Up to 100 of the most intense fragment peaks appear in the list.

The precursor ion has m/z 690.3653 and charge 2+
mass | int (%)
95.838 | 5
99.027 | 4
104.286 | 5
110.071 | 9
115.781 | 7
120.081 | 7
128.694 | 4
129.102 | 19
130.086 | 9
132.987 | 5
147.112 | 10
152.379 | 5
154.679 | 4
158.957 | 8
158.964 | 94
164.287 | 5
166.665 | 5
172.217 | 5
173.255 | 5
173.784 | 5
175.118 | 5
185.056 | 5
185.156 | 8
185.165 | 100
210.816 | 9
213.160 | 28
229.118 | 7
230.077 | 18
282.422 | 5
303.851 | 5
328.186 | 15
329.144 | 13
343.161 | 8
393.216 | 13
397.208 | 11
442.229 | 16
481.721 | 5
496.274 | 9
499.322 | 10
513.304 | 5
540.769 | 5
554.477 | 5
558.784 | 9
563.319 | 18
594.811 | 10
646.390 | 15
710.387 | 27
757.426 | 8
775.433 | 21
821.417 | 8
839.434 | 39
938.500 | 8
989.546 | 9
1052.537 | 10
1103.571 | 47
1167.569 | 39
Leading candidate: VIDNVEFGLM[Oxidation]VK - near certain, 99%
Chemical formula: C62H102N14O19S
Monoisotopic mass: 1378.7166 Da
Bond coverage: 8 of 11
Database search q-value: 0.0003
Source protein: ABC uptake transporter, ATP-binding protein (NVIE_025900, A0A060HTU7)
Precursor neutral mass: 1378.716 Da
Stretches of unproven order: V1-I2, G8-L9, M10-V11
Annotated peaks:
120.081 → imm F
129.102 → y1-H2O
130.086 → y1-NH3
147.112 → y1
185.165 → a2
213.160 → b2
229.118 → internal ID
230.077 → internal DN
328.186 → b3
329.144 → internal DNV
343.161 → internal IDN
393.216 → y3
442.229 → b4
499.322 → y5-CH4SO
563.319 → y5
646.390 → y6-CH4SO
710.387 → y6
775.433 → y7-CH4SO
821.417 → y7-H2O
839.434 → y7
938.500 → y8
1052.537 → y9
1103.571 → y10-CH4SO
1167.569 → y10

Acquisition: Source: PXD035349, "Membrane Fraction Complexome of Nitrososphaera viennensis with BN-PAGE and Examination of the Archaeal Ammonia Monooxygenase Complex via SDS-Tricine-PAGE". Sampled organism(s): Nitrososphaera viennensis EN76. The sample: strain: EN76; material: membrane fraction; medium: freshwater medium with ammonium chloride and pyruvate; setting: continuous bioreactor culture; extract: n-dodecyl-beta-D-maltoside solubilised membrane proteins, gel bands. Digestion: trypsin. Instrument used: Q Exactive HF. Fragment peaks have been charge-reduced to 1+ wherever their charge could be determined.